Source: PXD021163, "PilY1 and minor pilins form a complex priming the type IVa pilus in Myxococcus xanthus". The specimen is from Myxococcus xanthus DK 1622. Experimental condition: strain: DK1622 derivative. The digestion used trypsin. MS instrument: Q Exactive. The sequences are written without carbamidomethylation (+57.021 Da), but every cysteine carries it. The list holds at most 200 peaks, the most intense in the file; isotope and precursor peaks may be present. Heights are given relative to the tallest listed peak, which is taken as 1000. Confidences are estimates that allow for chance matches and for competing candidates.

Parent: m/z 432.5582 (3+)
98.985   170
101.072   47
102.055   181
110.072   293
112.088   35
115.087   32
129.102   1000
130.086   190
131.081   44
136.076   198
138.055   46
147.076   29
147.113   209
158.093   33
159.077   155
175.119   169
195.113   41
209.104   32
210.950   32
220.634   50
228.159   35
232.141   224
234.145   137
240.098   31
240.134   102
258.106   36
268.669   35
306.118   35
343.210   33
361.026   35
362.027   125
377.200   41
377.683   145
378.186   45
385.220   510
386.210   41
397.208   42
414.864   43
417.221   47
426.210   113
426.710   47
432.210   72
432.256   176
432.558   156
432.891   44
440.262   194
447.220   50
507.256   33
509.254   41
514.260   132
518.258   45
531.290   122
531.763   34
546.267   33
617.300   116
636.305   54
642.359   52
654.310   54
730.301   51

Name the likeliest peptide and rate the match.
RLDEKEQYSK
Confidence: 99%

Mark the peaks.
129.102: y1-H2O
385.220: b3
147.113: y1
136.076: immonium Y
130.086: y1-NH3
102.055: immonium E
432.558: p(3+)
234.145: y2
514.260: b4
654.310: y5
636.305: y5-H2O
642.359: b5
447.220: y7-H2O(2+)
101.072: immonium Q
432.891: p(3+) isotope
397.208: y3
377.200: b6-H2O(2+)
112.088: immonium R-NH3
531.763: b8(2+)
507.256: y4-H2O

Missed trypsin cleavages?
2 missed: after R1 and K5.

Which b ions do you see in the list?
b3, b4, b5 and b8.

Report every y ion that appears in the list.
y1, y2, y3 and y5.

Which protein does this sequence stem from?
Uncharacterized protein (MXAN_1805, Q1DBC2), residues 45 to 54.